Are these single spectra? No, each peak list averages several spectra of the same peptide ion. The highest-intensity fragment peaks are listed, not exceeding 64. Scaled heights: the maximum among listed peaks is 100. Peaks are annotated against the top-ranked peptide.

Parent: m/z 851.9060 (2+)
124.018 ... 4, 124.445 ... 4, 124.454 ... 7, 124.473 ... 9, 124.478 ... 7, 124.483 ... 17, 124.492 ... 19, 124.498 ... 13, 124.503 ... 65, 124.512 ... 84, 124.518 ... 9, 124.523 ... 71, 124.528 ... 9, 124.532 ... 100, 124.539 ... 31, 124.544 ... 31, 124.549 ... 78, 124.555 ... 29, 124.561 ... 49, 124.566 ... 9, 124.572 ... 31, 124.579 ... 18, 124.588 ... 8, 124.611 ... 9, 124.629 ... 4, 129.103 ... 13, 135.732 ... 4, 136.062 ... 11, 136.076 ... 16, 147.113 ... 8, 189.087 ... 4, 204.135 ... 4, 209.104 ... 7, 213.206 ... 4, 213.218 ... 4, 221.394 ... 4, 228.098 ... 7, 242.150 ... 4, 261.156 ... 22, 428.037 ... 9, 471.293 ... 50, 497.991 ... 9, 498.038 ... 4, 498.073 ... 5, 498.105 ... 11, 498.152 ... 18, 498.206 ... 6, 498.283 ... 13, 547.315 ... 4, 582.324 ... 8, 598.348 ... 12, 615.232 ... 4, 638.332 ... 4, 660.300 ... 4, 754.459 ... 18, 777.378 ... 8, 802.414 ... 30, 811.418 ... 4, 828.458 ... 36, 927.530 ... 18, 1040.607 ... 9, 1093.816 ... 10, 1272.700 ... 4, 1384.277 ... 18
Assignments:
129.10,y1-H2O
136.08,immonium Y
147.11,y1
189.09,b2
204.14,y2
228.10,b3-H2O
261.16,y3
471.29,y5
582.32,y6-NH3
777.38,b8-H3PO4
828.46,y8
927.53,y9
1040.61,y10
1272.70,y12-H3PO4
Ranked matches:
  STGSYS[+79.9663]LVTQQPLGGK: 50%
  STGS[+79.9663]YSLVTQQPLGGK: 35%
  S[+79.9663]TGSYSLVTQQPLGGK: 15%
The site of the modification is ambiguous.
Protein: DNA-directed RNA polymerase subunit beta (rpoB, P0A8V2)
Protein's organism: Escherichia coli

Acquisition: Organism: Escherichia coli. The fragments were produced by HCD.